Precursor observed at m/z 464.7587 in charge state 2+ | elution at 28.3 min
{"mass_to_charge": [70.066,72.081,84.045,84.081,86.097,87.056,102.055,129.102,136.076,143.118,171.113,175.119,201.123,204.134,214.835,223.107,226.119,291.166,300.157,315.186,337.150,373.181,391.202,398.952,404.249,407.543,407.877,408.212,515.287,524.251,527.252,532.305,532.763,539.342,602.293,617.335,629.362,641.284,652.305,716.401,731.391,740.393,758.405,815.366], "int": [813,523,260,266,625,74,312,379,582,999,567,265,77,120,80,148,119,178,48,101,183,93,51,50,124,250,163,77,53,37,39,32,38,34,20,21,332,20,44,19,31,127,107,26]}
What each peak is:
204.134 → y2 +GK
291.166 → y3 +S
404.249 → y4 +L
532.305 → y5 +Q
629.362 → y6 +P
315.186 → y6^2+
758.405 → y7 +E
171.113 → b2 +AV
300.157 → b3 +E
129.102 → y1-H2O
515.287 → y5-NH3
740.393 → y7-H2O
143.118 → a2
201.123 → int LS
226.119 → int PQ
70.066 → immonium P
72.081 → immonium V
84.045 → immonium E-H2O
84.081 → immonium K-NH3
86.097 → immonium L/I
102.055 → immonium E
Match: AVEPQLSGK (99%)
Modifications: none
Formula: C40H69N11O14
Monoisotopic mass: 927.5025 Da
Precursor error: +0.3 ppm
Bond coverage: 6 of 8
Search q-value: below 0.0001
Protein: DNA repair and recombination protein RAD54-like (Rad54l, P70270)
Protein's organism: Mus musculus
Stretches of unproven order: A1-V2, G8-K9

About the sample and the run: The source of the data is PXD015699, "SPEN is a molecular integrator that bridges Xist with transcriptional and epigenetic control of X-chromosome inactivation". Sample: Mus musculus. The sample: material: nuclear extract; extract: GFP-trap immunoprecipitate. The peptides result from digestion with trypsin. Measured on Q Exactive HF-X (HCD).